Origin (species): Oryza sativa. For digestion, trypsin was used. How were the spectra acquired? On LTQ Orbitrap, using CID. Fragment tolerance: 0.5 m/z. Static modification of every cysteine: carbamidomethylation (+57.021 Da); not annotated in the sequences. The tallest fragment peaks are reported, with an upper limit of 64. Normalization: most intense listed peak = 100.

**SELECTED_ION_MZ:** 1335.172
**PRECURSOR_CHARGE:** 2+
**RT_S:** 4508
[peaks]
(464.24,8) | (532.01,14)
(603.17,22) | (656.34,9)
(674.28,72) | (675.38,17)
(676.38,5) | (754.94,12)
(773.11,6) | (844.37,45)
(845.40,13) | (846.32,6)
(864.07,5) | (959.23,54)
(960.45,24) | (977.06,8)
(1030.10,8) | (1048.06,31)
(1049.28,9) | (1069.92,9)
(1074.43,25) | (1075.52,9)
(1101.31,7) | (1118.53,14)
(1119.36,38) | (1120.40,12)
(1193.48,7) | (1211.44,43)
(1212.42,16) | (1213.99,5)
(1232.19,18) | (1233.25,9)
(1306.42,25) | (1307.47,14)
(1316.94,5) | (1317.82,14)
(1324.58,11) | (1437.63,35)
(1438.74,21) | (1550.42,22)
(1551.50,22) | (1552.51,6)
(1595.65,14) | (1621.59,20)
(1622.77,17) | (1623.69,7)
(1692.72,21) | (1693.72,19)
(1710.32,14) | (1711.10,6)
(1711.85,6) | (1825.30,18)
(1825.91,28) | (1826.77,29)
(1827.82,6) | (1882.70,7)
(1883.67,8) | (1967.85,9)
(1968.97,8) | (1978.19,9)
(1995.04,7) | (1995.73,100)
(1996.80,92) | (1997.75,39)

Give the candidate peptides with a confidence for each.
  (ac)-SSSEVACTLAALILHDDGIPITSEK [confident]

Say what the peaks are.
y4	464.24
b5	532.01
b6	603.17
y6-18	656.34
y6	674.28
y6 13C	675.38
y8	844.37
y8 13C	845.40
b8	864.07
y9 or b9-18	959.23
b9	977.06
b10-18	1030.10
b10	1048.06
y20^2+	1069.92
y10	1074.43
y10 13C	1075.52
b11-18	1101.31
b11	1119.36
b11 13C	1120.40
y11-18	1193.48
y11	1211.44
y11 13C	1212.42
b12	1232.19
b12 13C	1233.25
y12-18	1306.42
y12-18 13C	1307.47
y12	1324.58
y13	1437.63
y13 13C	1438.74
b15	1595.65
y15	1621.59
y15 13C	1622.77
y16 or b16-18	1692.72
b17	1825.91
b17 13C	1826.77
b18	1882.70
b18 13C	1883.67
a19	1967.85
b19	1995.73
b19 13C	1996.80

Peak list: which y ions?
y4, y6, y8, y10, y11, y12, y13, y15 and y20.

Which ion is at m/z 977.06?
The ion observed at m/z 977.06 is b9. It represents the first 9 residues (SSSEVACTL), charge 1+.